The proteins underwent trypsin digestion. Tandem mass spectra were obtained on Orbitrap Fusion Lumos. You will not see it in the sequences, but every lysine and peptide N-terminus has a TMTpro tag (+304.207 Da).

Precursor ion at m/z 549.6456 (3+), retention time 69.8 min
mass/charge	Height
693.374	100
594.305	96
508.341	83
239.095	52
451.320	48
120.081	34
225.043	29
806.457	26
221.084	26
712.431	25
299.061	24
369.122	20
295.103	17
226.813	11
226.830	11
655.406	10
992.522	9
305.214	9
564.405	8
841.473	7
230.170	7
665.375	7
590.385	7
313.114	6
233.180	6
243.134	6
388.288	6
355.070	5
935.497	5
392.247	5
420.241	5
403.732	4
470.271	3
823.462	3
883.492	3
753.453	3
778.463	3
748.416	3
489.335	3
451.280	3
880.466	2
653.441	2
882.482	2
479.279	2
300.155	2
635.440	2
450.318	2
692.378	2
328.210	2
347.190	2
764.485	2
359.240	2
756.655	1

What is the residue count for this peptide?
Length: 10 residues.

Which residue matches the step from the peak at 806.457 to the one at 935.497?
Gap: 129.040 | Match: glutamate (E) | Residue mass: 129.043

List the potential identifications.
SSDVLEGFGK
Probability correct: 0.99

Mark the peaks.
451.320 is y1 | 508.341 is y2 | 655.406 is y3 | 328.210 is y3 2+ | 712.431 is y4 | 841.473 is y5 | 392.247 is b1 | 479.279 is b2 | 594.305 is b3 | 693.374 is b4 | 806.457 is b5 | 935.497 is b6 | 992.522 is b7 | 823.462 is y5-H2O | 451.280 is a2 | 665.375 is a4 | 778.463 is a5 | 243.134 is internal LE | 300.155 is internal LEG | 120.081 is imm. F | 305.214 is tag ion

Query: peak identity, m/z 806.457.
m/z 806.457: b5, the first 5 residues (SSDVL), charge 1+.

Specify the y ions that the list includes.
y1, y2, y3, y4 and y5.

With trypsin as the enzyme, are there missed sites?
Missed sites: 0.